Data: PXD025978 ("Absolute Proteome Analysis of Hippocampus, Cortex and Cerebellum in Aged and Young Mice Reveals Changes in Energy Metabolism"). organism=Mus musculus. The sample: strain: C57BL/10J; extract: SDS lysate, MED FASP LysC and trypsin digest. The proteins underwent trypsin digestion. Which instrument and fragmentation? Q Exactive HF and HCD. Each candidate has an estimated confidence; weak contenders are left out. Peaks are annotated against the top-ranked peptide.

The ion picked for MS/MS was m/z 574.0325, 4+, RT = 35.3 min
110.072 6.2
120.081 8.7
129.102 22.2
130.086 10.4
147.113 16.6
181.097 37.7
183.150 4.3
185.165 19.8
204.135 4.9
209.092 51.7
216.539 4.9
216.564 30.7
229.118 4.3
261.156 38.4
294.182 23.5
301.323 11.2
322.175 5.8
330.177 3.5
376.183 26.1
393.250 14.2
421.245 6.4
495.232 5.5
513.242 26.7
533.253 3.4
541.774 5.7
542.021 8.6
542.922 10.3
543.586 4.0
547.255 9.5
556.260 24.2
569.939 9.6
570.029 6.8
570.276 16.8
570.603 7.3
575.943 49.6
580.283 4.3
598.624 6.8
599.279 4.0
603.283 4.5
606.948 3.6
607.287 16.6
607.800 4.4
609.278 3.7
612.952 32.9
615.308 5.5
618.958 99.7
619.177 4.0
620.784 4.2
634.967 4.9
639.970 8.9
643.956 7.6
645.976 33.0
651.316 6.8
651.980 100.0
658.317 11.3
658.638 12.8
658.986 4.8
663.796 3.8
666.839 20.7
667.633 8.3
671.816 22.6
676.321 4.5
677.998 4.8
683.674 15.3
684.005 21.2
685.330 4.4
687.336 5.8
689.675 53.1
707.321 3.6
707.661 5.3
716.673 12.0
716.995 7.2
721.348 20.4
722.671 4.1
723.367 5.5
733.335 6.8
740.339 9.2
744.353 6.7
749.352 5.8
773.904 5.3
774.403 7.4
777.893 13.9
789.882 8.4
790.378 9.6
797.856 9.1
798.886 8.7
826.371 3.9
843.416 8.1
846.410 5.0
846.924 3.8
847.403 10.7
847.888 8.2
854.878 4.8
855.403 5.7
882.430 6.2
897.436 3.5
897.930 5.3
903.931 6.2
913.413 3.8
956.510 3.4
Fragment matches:
mz,ion
147.113,y(1) +K
204.135,y(2) +G
261.156,y(3) +G
376.183,y(4) +D
513.242,y(5) +H
826.371,y(8) +TPN[Deamidated]
556.260,y(10)^2 +ER
620.784,y(11)^2 +E
542.922,y(14)^3 +RTE
575.943,y(15)^3 +V
618.958,y(16)^3 +E
651.980,y(17)^3 +V
689.675,y(18)^3 +I
541.774,y(19)^4 +P
129.102,y(1)-H2O
130.086,y(1)-NH3
495.232,y(5)-H2O
547.255,y(10)-H2O^2
209.092,b(2)-H2O
322.175,b(3)-H2O
421.245,b(4)-H2O
882.430,b(15)-NH3^2
229.118,VE internal
110.072,immonium H
542.021,y(19)^4 isotope
Top hit: EPIVEVRTEEERTPN[Deamidated]HDGGK
Probability correct: 90%
Other contenders: n/a
Mods: deamidation on N15; Chemical formula: C95H153N29O37; Calculated mass: 2292.0982 Da; Explained intensity: 46%; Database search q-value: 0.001; From protein: Neural cell adhesion molecule 1 (Ncam1, P13595); Protein positions: 776-795; Precursor neutral mass: 2292.101 Da; Residues the ladder does not order: R7-E9, E11-R12, T13-N15